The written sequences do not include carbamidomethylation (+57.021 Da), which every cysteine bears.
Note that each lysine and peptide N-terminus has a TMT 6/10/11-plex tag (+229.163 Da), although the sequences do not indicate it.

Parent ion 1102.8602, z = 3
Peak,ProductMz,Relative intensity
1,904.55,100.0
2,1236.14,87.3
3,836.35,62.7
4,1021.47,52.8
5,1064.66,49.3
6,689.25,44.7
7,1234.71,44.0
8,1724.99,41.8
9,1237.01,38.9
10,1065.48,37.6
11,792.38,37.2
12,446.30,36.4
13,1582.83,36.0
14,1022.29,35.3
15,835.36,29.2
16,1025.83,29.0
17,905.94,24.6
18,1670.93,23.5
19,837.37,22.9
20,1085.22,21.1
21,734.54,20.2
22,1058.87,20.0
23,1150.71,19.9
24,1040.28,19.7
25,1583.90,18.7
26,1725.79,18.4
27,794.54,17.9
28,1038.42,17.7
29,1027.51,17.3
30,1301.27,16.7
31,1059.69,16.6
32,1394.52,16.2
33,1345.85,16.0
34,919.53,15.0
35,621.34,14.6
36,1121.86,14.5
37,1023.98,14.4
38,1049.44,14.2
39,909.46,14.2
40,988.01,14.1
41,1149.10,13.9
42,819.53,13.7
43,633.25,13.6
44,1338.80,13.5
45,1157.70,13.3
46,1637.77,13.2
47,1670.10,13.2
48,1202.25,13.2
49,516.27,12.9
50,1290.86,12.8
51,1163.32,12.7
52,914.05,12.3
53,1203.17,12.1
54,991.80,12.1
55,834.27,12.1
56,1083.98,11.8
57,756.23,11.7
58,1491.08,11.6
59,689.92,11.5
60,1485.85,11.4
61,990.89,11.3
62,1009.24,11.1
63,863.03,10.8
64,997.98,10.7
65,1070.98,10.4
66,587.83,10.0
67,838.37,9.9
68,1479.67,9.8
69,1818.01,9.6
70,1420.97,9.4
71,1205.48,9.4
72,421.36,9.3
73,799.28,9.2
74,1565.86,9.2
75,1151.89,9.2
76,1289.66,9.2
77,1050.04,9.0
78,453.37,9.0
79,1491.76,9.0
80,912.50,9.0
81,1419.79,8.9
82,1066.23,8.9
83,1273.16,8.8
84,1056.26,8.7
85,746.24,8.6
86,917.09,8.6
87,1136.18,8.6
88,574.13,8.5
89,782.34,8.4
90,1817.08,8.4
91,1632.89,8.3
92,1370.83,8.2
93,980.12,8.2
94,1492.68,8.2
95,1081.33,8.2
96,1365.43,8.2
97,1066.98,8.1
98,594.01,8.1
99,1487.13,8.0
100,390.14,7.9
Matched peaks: [(446.30, "y4"), (621.34, "b3"), (689.25, "y6"), (734.54, "b4"), (819.53, "y7-NH3 or b12 2+"), (835.36, "y15 2+"), (836.35, "y7"), (837.37, "y7 iso1"), (863.03, "b13 2+"), (904.55, "b6"), (1009.24, "y18 2+"), (1049.44, "y9"), (1064.66, "b7"), (1065.48, "b7 iso1"), (1150.71, "y10"), (1151.89, "y10 iso1"), (1202.25, "y21 2+"), (1236.14, "b20 2+"), (1290.86, "b9"), (1370.83, "y12"), (1419.79, "b10"), (1420.97, "b10 iso1"), (1485.85, "y13"), (1582.83, "y14"), (1583.90, "y14 iso1"), (1637.77, "b12"), (1724.99, "b13"), (1817.08, "y16"), (1818.01, "y16 iso1")]
Shortlist:
* DIYLGICPEEAFSPDGYTNVFGWGVDR: very strong, 99%
Modified residues: only the fixed ones
Formula: C148[13C]4H217N34[15N]O46S
Theoretical neutral mass: 3305.5542 Da
Matched intensity: 43%
Cleavages seen: 16 of 26
Observed mass: 3305.559 Da
Residues whose order the peaks leave open: D1-Y3, G5-I6, P8-E9, G16-Y17, N19-V20, G22-W23, G24-R27

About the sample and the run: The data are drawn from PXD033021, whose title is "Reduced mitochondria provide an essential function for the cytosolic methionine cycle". The sample was obtained from Paratrimastix pyriformis. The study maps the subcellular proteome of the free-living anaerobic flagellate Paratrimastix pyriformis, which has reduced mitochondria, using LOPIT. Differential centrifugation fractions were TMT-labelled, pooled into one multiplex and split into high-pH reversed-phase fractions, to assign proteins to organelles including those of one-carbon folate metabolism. Sample details: material: cells; tmt channels: differential centrifugation subcellular fractions (LOPIT). The enzyme used for digestion was trypsin. Data were collected with CID fragmentation on Orbitrap Fusion. MS2 resolution: low (0.5 m/z tolerance).